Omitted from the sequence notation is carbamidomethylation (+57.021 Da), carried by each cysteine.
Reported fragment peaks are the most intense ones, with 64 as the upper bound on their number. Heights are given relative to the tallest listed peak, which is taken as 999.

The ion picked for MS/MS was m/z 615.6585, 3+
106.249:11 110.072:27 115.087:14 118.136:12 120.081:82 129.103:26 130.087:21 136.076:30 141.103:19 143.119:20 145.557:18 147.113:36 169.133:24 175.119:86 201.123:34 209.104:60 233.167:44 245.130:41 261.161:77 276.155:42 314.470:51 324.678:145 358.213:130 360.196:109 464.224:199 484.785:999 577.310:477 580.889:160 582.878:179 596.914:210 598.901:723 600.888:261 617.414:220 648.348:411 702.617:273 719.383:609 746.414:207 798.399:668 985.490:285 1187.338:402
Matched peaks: 147.113 (y1), 276.155 (y2), 798.399 (y6), 209.104 (b2), 464.224 (b5), 577.310 (b6), 648.348 (b7), 324.678 (b7^2), 719.383 (b8), 360.196 (b8^2), 129.103 (y1-18), 130.087 (y1-17), 110.072 (H immonium), 120.081 (F immonium)
Putative peptide: HAPSALAAAASVFDFLEK
Reliability: 0.90
Mods: none; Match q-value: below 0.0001; Source protein: Exportin-1/Importin-beta-like domain-containing protein (BN1205_046390, V4ZCC7); Organism: Toxoplasma gondii; Neutral mass: 1843.954 Da; Residues whose order the peaks leave open: H1-A2, P3-A5, A9-V12, F13-L16

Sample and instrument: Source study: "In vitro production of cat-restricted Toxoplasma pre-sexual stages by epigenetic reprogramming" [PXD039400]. The study's record names Homo sapiens and Toxoplasma gondii RH. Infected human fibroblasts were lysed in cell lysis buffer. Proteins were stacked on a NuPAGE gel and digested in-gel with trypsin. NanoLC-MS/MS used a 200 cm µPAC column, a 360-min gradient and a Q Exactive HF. Recorded for this sample: strain: RH AP2XII-1 mAID / AP2XI-2 mAID; material: infected human foreskin fibroblast cells; genotype: AP2XII-1 and AP2XI-2 conditional double knockdown (auxin-inducible degron); treatment: indole-3-acetic acid (AP2 depletion); time: 48 h; medium: DMEM with 10% fetal bovine serum. The digestion used trypsin. MS instrument: Q Exactive HF.